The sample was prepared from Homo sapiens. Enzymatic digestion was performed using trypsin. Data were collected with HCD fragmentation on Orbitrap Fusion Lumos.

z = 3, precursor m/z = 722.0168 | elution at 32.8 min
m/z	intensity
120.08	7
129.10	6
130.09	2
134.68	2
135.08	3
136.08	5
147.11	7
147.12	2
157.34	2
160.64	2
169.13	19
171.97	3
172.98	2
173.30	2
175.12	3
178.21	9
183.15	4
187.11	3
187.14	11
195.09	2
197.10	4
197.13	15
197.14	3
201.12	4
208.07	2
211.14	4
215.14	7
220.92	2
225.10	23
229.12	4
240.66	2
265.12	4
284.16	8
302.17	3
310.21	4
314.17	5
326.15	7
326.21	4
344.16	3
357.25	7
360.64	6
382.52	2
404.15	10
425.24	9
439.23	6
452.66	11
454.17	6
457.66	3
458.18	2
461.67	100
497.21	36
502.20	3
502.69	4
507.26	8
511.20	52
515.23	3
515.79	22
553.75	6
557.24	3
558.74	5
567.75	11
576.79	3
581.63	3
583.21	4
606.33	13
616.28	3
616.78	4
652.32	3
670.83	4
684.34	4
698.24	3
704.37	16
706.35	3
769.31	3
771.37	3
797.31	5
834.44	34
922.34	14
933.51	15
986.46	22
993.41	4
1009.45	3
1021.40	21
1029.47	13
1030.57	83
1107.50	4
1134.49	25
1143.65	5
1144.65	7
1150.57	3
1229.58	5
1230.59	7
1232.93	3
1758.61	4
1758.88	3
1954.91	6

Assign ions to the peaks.
461.67  b8^2
1030.57  y9
511.20  b9^2
834.44  y7
1134.49  b10
225.10  b2
515.79  y9^2
1021.40  b9
169.13  PV-CO internal
933.51  y8
197.13  PV internal
922.34  b8
606.33  y5
452.66  b8-H2O^2
567.75  b10^2
404.15  b7^2
425.24  DVLP internal
507.26  y4
147.11  y1
1144.65  y10 13C
360.64  b6^2
129.10  y1-H2O
454.17  b4
1143.65  y10
558.74  b10-H2O^2
993.41  a9
310.21  VLP internal
183.15  LP-CO internal
211.14  LP internal
616.78  b11^2 13C
201.12  SL internal
502.69  b9-NH3^2
197.10  a2
684.34  PVLDVC(+57.02) internal
229.12  LD internal
583.21  b5
616.28  b11^2
502.20  b9-H2O^2
130.09  y1-NH3

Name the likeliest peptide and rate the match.
SHNDEHSDVLPVLDVC(+57.02)SLK - almost certain, 99%